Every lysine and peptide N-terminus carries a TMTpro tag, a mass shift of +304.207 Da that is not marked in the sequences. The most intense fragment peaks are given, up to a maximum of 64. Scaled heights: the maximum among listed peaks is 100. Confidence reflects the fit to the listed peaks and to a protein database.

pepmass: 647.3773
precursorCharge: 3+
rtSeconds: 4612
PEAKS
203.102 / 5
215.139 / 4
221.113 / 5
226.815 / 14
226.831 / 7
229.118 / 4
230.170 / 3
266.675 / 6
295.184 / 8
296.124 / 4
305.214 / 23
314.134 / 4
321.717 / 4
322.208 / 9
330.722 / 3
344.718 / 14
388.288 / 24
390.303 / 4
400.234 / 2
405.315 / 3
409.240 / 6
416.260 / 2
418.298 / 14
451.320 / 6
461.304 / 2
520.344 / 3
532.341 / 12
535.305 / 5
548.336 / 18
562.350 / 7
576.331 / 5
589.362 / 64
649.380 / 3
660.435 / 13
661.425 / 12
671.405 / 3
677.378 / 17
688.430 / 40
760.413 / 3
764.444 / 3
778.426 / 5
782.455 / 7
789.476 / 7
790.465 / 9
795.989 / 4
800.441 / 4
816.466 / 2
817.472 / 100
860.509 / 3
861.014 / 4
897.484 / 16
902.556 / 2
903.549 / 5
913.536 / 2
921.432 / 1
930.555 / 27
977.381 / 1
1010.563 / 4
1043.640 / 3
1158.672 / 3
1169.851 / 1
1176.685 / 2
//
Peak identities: {"y2 +TT": 221.113, "y4 +KE": 782.455, "y5 +D": 897.484, "y6 +L": 1010.563, "b1 +L": 418.298, "b2 +N": 532.341, "b3 +G": 589.362, "b4 +V": 688.430, "b5 +E": 817.472, "b6 +L": 930.555, "b7 +L": 1043.640, "b8 +D": 1158.672, "b9++ +K": 795.989, "b10++ +E": 860.509, "y2-H2O": 203.102, "y4-H2O": 764.444, "b4-NH3": 671.405, "b5-NH3": 800.441, "b6-NH3": 913.536, "a1": 390.303, "a4": 660.435, "a5": 789.476, "a6": 902.556, "internal VE": 229.118, "internal DK-CO": 520.344, "internal DK": 548.336, "internal KE": 562.350, "internal DKE": 677.378, "internal DKET": 778.426, "internal LDKE": 790.465, "tag ion": 305.214, "b10++ isotope": 861.014}
Matches:
1. LNGVELLDKETT, high
Mods: only the fixed ones | Formula: C73[13C]14H148N16[15N]4O28 | Calculated mass: 1939.1123 Da | Share of listed intensity explained: 72% | Measured neutral mass: 1939.110 Da | Stretches of unproven order: none

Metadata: Peptides were generated by digestion with trypsin. Data acquired on Orbitrap Fusion Lumos.